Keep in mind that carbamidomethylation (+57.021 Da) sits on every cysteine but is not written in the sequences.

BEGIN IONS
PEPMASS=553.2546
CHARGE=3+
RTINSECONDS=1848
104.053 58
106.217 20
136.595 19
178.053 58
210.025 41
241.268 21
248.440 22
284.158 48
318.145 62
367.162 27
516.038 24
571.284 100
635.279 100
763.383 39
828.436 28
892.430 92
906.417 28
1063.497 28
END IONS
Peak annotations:
635.279 → y5
318.145 → y5 2+
763.383 → b7
892.430 → b8
571.284 → y5-CH4SO
828.436 → b8-CH4SO
104.053 → Imm-M
Suggested sequence: M(+15.99)PRPPPAEMPESM(+15.99)R
Confidence: tentative

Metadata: Protein cleavage by trypsin. The peptide ions were fragmented by HCD; the mass spectrometer was Q Exactive.